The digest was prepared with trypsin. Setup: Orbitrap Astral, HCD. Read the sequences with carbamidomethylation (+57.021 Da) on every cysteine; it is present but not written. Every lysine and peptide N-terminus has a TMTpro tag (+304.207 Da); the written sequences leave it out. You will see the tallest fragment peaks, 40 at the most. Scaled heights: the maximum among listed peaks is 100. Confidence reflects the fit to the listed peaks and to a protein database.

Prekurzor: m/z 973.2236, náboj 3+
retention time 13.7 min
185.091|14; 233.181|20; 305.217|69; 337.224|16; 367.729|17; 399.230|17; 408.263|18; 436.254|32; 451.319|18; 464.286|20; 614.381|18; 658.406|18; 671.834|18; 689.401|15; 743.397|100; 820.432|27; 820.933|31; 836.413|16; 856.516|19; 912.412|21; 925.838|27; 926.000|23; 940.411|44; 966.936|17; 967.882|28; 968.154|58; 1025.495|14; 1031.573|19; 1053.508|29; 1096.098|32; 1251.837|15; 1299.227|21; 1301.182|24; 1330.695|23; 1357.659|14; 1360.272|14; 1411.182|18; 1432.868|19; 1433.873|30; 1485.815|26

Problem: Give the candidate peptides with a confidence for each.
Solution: MEMDEIKPGPIVIELYK
ID confidence: 99%

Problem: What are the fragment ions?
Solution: 451.32 y_1 | 614.38 y_2 | 856.52 y_4 | 1432.87 y_10 | 436.25 b_1 | 940.41 b_5 | 1053.51 b_6 | 1485.82 b_7 | 743.40 b_7 2+ | 820.43 b_9 2+ | 1031.57 b_13 2+ | 1096.10 b_14 2+ | 408.26 a_1 | 912.41 a_5 | 1025.50 a_6 | 464.29 int PGPIV | 820.93 b_9 2+ isotope | 1433.87 y_10 isotope

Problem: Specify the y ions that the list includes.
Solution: y1, y2, y4 and y10.

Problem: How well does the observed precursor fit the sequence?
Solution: From the calculated m/z, 973.2248, an error of -1.2 ppm follows.

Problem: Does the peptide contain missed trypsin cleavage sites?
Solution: The peptide contains none.

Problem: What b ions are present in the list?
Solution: b1, b5, b6, b7, b9, b13 and b14.